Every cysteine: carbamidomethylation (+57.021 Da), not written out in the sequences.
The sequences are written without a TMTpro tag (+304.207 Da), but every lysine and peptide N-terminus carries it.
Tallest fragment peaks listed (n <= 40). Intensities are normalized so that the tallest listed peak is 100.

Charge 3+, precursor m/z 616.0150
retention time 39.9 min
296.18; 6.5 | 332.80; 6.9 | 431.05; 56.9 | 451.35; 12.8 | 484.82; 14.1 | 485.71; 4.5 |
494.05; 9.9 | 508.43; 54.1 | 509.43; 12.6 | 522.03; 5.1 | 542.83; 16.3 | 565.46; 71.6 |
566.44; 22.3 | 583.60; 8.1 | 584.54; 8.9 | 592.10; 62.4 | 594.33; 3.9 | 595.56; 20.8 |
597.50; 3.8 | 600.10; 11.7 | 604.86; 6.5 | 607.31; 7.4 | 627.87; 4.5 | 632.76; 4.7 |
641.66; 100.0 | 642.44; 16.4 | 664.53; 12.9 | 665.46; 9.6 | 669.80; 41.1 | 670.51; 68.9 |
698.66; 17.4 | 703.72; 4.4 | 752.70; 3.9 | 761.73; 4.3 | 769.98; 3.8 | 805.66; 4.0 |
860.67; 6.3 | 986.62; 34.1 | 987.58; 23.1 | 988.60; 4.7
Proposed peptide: QSTDSYPVVGGK
Confidence: 90%
Alternatives: -
Mods: only the fixed ones | Formula: C69[13C]14H134N16[15N]4O26 | Mass error: +5.5 ppm | Backbone bonds with an ion: 5 of 11 | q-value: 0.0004 | Protein match: Nuclear factor of activated T-cells, cytoplasmic 1 (NFATC1, O95644) | Position in protein: 601-612 | Species: Homo sapiens | Stretches of unproven order: Q1-Y6, P7-V8
Ions assigned: y4^2+ (332.80) | y6^2+ (431.05) | y1 (451.35) | b6-H2O^2+ (484.82) | b6^2+ (494.05) | y2 (508.43) | y2 13C (509.43) | y3 (565.46) | y3 13C (566.44) | b8^2+ (592.10) | b9^2+ (641.66) | y4 (664.53) | b10^2+ (669.80) | b11^2+ or y11-H2O^2+ (698.66) | y6 (860.67) | b6 (986.62) | b6 13C (987.58)

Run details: The sample analysed here came from Homo sapiens. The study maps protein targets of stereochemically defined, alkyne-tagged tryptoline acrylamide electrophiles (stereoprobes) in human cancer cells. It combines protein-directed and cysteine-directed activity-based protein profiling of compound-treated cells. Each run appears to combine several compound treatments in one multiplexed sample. Proteins were cut into peptides with trypsin. Method used for fragmentation: CID. Fragment masses are of low resolution, good to about 0.5 m/z.